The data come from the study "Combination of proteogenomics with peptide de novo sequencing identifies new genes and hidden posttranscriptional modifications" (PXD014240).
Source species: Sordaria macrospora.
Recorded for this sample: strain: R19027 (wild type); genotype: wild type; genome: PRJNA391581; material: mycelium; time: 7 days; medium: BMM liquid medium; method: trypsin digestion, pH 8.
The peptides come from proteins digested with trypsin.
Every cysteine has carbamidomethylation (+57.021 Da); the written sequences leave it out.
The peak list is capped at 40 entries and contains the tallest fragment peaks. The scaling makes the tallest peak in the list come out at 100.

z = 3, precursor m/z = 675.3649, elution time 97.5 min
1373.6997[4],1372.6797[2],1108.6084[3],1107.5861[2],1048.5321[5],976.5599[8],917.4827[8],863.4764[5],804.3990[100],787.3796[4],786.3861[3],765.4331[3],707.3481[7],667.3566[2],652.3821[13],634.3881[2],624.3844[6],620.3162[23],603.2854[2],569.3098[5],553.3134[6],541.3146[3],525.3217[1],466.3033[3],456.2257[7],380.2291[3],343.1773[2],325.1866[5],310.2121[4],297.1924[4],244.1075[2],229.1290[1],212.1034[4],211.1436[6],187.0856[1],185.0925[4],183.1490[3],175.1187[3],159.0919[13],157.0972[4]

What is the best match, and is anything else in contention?
VGWPLVPGGLMLPSPNAYR
Chance of being right: 99%

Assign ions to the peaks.
y1 175.1187; y5 620.3162; y6 707.3481; y7 804.3990; y8 917.4827; y9 1048.5321; b2 157.0972; b3 343.1773; b5 553.3134; b6 652.3821; b9 863.4764; b10 976.5599; y5-NH3 603.2854; y7-H2O 786.3861; y7-NH3 787.3796; a5 525.3217; a6 624.3844; int. PL-CO 183.1490; int. PS 185.0925; int. PL 211.1436; int. PN 212.1034; int. GW 244.1075; int. PLV 310.2121; int. PGGL 325.1866; int. PGGLM 456.2257; int. PGGLML 569.3098; imm(W) 159.0919

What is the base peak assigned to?
The signal at m/z 804.3990 is annotated y7: the last 7 residues (PSPNAYR), charge 1+.

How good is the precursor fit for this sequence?
Error +0.8 ppm vs. calculated m/z 675.3644.

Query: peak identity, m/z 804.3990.
The peak at m/z 804.3990 belongs to y7, i.e. the last 7 residues (PSPNAYR), charge 1+.